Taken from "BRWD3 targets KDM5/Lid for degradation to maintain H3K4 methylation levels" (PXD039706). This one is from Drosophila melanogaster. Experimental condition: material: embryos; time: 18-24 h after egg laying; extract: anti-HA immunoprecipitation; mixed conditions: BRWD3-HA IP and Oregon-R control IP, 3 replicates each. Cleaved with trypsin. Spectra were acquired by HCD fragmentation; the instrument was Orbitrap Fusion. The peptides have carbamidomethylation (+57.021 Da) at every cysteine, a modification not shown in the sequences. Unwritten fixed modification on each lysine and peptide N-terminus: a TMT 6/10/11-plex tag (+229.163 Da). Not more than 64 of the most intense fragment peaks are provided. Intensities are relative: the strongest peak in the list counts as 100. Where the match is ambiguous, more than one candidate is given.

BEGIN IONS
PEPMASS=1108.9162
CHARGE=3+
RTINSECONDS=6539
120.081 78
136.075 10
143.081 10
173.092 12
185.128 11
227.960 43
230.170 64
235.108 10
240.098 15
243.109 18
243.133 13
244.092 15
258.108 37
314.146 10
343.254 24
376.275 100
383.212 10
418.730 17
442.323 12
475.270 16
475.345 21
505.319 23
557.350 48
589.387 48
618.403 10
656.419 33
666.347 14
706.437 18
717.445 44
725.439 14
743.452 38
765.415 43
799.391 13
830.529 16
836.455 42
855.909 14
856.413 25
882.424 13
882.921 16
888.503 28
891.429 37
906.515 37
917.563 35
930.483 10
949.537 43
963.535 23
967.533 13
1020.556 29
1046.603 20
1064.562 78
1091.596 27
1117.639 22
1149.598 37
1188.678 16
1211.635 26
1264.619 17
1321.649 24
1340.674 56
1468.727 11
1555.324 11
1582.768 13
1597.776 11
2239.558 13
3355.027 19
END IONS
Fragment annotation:
ion	m/z
immonium F	120.081
immonium Y	136.075
internal AA	143.081
internal AI	185.128
tag ion	230.170
internal NQ	243.109
internal IE	243.133
internal GGE	244.092
internal NQA	314.146
b1	343.254
y1	376.275
b2	442.323
y2	475.345
b3	557.350
y3	589.387
b4	656.419
y4	717.445
b5-H2O	725.439
b5	743.452
y5	830.529
b6-H2O	888.503
b6	906.515
y6	917.563
b7	963.535
b8	1020.556
y7	1046.603
y8	1117.639
b9	1149.598
y9	1188.678
b10	1264.619
b11	1321.649
b12	1468.727
b13	1582.768
Putative peptide: LVDVSYGGEN(+0.98)GFNQAIELAAESLQNVK
P(correct): 99%
Other candidates: -
Modifications: deamidation on N10
Chemical formula: C141[13C]8H236N34[15N]2O49
Calculated monoisotopic mass: 3323.7291 Da
Error: -0.7 ppm
Share of listed intensity explained: 56%
Bonds covered: 22 of 26
Protein: Eukaryotic peptide chain release factor subunit 1 (eRF1, Q9VPH7)
Location: 253-279
Protein's organism: Drosophila melanogaster
Residues whose order the peaks leave open: Q14-L18